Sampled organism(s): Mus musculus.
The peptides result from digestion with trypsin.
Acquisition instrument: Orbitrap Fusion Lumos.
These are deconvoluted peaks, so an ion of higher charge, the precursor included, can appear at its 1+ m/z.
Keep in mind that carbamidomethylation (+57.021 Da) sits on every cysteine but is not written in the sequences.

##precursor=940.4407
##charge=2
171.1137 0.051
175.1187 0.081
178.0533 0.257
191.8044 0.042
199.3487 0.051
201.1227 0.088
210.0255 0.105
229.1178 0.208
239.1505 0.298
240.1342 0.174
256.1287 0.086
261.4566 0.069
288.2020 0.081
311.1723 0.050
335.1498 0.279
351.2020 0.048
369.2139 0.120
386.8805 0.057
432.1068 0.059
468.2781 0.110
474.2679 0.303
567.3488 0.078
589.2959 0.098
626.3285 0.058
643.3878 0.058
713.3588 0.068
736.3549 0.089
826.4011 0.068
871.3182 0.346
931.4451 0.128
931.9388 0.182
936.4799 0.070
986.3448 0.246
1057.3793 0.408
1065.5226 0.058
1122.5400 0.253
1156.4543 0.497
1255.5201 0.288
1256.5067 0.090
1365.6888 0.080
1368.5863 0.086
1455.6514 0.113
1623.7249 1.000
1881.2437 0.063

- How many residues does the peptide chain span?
  17 residues long.

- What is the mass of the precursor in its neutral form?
  The expression (m/z − 1.00728) × 2 evaluates to 1878.867 Da.

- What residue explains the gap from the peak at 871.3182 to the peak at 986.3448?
  The observed gap, 115.0266, agrees with the residue mass of aspartate (D), 115.0269.

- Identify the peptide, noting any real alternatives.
  #1 QKPASLVVADFGCGDCR (99%)

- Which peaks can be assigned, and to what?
  internal VA 171.1137
y1 175.1187
internal SL 201.1227
b2-18 239.1505
b2-17 240.1342
internal PAS 256.1287
y2 335.1498
internal PASL 369.2139
internal PASLV 468.2781
internal PASLVV 567.3488
y7 871.3182
precursor-18(2+) 931.4451
precursor-18(2+) iso1 931.9388
y8 986.3448
y9 1057.3793
y10 1156.4543
y11 1255.5201
y15 1623.7249